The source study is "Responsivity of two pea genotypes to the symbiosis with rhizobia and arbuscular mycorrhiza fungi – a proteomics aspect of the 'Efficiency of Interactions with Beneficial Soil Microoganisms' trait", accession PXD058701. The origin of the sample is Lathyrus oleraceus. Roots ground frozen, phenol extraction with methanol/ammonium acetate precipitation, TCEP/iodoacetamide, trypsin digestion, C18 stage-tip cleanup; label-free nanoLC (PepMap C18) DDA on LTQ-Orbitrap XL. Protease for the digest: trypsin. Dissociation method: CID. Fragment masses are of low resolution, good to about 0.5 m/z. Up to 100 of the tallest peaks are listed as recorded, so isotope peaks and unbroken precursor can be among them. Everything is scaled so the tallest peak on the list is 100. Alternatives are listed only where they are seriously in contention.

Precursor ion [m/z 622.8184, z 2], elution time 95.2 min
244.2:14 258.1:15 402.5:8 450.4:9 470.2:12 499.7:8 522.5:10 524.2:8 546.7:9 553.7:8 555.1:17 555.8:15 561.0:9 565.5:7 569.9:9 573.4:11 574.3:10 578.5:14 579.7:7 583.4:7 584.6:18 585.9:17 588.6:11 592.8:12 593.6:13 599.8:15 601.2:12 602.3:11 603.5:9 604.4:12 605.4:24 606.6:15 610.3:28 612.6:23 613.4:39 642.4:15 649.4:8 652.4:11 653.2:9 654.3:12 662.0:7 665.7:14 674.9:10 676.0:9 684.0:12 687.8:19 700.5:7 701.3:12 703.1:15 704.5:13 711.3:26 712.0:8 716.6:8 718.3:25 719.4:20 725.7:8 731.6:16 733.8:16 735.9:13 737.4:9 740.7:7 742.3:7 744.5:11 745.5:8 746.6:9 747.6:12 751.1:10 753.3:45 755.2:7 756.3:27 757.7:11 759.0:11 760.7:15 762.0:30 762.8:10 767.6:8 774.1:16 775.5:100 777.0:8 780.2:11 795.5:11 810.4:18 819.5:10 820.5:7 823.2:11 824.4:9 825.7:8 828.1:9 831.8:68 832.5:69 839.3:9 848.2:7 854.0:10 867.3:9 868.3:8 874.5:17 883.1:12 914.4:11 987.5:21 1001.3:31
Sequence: AWIVGDPFDPK (99%)
Mods: none
Molecular formula: C60H85N13O16
Bonds covered: 6 of 10
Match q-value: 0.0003
Precursor neutral mass: 1243.622 Da
Fragment annotation: 775.5 is y7, 613.4 is p-H2O++, 1001.3 is b9, 718.3 is y6, 987.5 is y9, 874.5 is y8, 258.1 is b2, 642.4 is b6, 244.2 is y2, 470.2 is b4, 700.5 is y6-H2O